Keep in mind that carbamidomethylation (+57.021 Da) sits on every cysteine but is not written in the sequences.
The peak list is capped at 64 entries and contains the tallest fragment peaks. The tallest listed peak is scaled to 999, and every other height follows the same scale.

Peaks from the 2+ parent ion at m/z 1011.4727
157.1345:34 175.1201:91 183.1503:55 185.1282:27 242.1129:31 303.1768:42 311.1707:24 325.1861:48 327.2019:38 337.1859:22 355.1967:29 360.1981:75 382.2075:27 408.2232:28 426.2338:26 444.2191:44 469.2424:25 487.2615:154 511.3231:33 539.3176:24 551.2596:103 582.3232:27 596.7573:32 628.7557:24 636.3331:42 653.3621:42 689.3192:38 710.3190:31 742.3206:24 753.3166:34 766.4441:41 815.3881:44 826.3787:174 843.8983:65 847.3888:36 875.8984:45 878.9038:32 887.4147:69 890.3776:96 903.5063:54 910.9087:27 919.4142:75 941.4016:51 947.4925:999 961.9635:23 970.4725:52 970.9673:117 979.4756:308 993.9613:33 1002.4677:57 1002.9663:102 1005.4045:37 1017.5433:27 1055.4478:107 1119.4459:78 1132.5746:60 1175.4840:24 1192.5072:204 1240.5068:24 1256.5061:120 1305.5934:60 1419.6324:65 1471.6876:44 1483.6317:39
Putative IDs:
1. ALSGPINIHNDHSDTM[Oxidation]GAR	99%
Mods: oxidation on M16
Mass error: -3.8 ppm
Explained intensity: 66%
Cleavages seen: 14 of 18
Source protein: Pyruvate flavodoxin/ferredoxin oxidoreductase domain protein (Cthe_2392, A3DI15)
Location: 110-128
Taxon: Acetivibrio thermocellus
Residues whose order the peaks leave open: A1-L2, S13-D14, T15-M16, G17-A18
Annotated peaks: 175.12: y1 | 303.18: y3 | 551.26: y5 | 753.32: y7 | 890.38: y8 | 1005.40: y9 | 1119.45: y10 | 1256.51: y11 | 628.76: y11 2+ | 1483.63: y13 | 742.32: y13 2+ | 847.39: y15 2+ | 875.90: y16 2+ | 919.41: y17 2+ | 185.13: b2 | 426.23: b5 | 539.32: b6 | 653.36: b7 | 766.44: b8 | 903.51: b9 | 1017.54: b10 | 1132.57: b11 | 1471.69: b14 | 487.26: y5-CH4SO | 689.32: y7-CH4SO | 826.38: y8-CH4SO | 941.40: y9-CH4SO | 1055.45: y10-CH4SO | 1192.51: y11-CH4SO | 596.76: y11-CH4SO 2+ | 1305.59: y12-CH4SO | 1419.63: y13-CH4SO | 710.32: y13-CH4SO 2+ | 815.39: y15-CH4SO 2+ | 843.90: y16-CH4SO 2+ | 887.41: y17-CH4SO 2+ | 910.91: y17-NH3 2+ | 311.17: b4-H2O | 408.22: b5-H2O | 636.33: b7-NH3 | 157.13: a2 | 511.32: a6 | 979.48: precursor-CH4SO 2+ | 1002.47: precursor-H2O 2+ | 1002.97: precursor-NH3 2+ | 242.11: int(SGP) | 325.19: int(PIN) | 355.20: int(LSGP) | 382.21: int(GPIN)

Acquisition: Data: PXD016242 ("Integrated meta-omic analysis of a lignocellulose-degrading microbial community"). Sample conditions: organism: SEM1b microbial consortium (Ruminiclostridium thermocellum, Coprothermobacter proteolyticus, Methanothermobacter thermautotrophicus and others); material: cells from culture; medium: spruce cellulose medium; time: 18 h. Proteolysis: trypsin. Acquisition details: instrument Q Exactive, fragmentation HCD.